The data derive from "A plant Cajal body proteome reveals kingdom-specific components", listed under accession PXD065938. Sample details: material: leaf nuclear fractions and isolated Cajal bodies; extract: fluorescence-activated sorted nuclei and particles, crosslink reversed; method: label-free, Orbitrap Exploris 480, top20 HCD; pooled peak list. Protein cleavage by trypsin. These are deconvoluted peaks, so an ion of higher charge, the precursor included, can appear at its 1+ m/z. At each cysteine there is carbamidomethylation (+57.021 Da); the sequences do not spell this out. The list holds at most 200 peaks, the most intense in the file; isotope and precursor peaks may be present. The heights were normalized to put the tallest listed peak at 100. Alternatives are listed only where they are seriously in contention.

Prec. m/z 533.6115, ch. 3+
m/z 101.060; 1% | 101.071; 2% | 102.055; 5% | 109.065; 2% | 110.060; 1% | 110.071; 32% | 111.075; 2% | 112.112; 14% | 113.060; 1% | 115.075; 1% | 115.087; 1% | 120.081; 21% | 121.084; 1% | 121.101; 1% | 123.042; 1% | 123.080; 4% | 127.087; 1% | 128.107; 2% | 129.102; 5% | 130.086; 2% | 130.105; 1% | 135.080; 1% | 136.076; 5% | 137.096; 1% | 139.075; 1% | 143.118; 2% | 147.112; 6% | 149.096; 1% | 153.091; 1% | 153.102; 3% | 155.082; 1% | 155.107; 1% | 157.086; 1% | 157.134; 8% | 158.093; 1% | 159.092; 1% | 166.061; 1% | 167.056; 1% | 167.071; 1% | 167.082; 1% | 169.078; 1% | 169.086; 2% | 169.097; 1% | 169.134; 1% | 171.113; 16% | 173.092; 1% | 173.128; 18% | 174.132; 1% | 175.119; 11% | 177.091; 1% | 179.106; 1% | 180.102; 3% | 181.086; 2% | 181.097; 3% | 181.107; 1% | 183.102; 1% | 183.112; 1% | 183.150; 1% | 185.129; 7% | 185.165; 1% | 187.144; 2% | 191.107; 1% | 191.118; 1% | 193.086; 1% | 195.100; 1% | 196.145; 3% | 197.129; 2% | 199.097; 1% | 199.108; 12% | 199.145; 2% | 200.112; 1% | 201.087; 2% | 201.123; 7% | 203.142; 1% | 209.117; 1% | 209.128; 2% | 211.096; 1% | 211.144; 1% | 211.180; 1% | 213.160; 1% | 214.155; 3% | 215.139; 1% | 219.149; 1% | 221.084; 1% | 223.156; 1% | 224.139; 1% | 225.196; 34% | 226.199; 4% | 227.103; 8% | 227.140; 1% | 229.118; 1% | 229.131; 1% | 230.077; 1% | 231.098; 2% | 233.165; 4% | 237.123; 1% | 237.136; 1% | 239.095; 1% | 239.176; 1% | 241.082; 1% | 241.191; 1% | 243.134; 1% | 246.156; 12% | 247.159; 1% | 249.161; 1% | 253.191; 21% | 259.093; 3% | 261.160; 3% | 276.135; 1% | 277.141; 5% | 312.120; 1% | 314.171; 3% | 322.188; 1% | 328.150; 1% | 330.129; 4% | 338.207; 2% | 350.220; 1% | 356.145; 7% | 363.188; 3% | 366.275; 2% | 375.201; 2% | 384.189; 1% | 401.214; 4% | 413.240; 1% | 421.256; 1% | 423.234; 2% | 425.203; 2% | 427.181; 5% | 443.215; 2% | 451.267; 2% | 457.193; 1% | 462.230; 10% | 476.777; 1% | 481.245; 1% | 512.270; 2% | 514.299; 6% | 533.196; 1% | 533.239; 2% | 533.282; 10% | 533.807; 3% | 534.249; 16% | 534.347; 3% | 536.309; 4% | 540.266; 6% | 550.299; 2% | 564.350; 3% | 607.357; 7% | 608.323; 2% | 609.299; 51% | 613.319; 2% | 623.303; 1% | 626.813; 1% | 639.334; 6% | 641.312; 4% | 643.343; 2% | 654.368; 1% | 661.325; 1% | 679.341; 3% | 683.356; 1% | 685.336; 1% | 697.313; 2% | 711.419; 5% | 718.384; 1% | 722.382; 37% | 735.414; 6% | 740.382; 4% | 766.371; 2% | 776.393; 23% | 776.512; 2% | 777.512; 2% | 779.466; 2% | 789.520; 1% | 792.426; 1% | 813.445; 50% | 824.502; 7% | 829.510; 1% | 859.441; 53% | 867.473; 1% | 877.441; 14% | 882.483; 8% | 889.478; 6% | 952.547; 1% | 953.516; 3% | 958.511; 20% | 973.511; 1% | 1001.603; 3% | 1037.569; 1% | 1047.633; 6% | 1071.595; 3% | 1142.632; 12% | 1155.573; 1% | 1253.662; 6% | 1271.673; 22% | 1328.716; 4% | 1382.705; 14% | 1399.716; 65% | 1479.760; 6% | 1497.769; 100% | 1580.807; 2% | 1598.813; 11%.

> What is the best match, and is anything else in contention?
TPEEALVHIFSEAR (99%)

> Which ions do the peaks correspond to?
175.119 is y1, 246.156 is y2, 375.201 is y3, 462.230 is y4, 609.299 is y5, 722.382 is y6, 859.441 is y7, 958.511 is y8, 1071.595 is y9, 1142.632 is y10, 1271.673 is y11, 1497.769 is y13, 199.108 is b2, 328.150 is b3, 457.193 is b4, 641.312 is b6, 740.382 is b7, 877.441 is b8, 158.093 is y1-NH3, 229.131 is y2-NH3, 1253.662 is y11-H2O, 1382.705 is y12-H2O, 1479.760 is y13-H2O, 181.097 is b2-H2O, 623.303 is b6-H2O, 171.113 is a2, 613.319 is a6, 1598.813 is prec, 157.134 is int. AL-CO, 173.092 is int. EA-CO, 185.129 is int. AL, 185.165 is int. LV-CO, 201.087 is int. EA, 213.160 is int. LV, 227.103 is int. PE, 231.098 is int. EE-CO, 233.165 is int. IF-CO, 237.136 is int. VH, 241.082 is int. EE-H2O, 259.093 is int. EE, 261.160 is int. IF, 312.120 is int. EEA-H2O, 314.171 is int. EAL, 330.129 is int. EEA, 350.220 is int. LVH, 356.145 is int. PEE, 413.240 is int. EALV, 421.256 is int. ALVH, 427.181 is int. PEEA, 443.215 is int. EEAL, 540.266 is int. PEEAL, 639.334 is int. PEEALV, 102.055 is imm. E, 110.071 is imm. H, 120.081 is imm. F, 111.075 is imm. H 13C, 121.084 is imm. F 13C, 200.112 is b2 13C, 247.159 is y2 13C